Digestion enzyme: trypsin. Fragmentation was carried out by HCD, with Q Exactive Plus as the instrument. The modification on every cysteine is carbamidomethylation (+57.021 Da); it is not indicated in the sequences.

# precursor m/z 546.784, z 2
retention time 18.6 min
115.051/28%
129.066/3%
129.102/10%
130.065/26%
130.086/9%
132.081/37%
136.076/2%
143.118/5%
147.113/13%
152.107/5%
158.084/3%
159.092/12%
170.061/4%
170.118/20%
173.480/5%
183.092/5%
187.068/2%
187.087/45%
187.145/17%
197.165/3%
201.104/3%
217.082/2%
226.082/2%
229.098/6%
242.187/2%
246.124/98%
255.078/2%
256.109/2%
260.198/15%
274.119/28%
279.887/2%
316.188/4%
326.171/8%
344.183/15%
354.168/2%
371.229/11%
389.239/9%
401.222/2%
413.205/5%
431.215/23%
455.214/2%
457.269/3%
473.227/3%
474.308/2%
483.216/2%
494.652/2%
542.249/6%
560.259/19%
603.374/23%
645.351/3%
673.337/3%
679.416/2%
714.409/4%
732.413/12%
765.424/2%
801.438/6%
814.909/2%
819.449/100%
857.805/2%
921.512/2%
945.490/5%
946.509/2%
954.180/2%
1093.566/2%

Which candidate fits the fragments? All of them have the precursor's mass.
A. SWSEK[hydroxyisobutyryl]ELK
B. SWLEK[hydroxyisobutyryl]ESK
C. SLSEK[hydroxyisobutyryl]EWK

Answer: A, SWSEK[hydroxyisobutyryl]ELK.

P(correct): 90%
Annotated peaks: 819.45 (y6), 246.12 (a2), 274.12 (b2), 431.22 (internal SEK[hydroxyisobutyryl]), 603.37 (y4), 560.26 (internal SEK[hydroxyisobutyryl]E), 260.20 (y2), 344.18 (internal EK[hydroxyisobutyryl]), 147.11 (y1), 159.09 (imm(W)), 732.41 (y5), 371.23 (y3-H2O), 129.10 (y1-H2O), 130.09 (y1-NH3), 389.24 (y3), 326.17 (internal EK[hydroxyisobutyryl]-H2O), 801.44 (y6-H2O), 413.21 (internal SEK[hydroxyisobutyryl]-H2O), 714.41 (y5-H2O), 316.19 (internal EK[hydroxyisobutyryl]-CO), 473.23 (internal EK[hydroxyisobutyryl]E), 457.27 (internal K[hydroxyisobutyryl]EL), 217.08 (internal SE), 455.21 (internal EK[hydroxyisobutyryl]E-H2O), 256.11 (b2-H2O), 401.22 (y6-H2O^2), 242.19 (y2-H2O)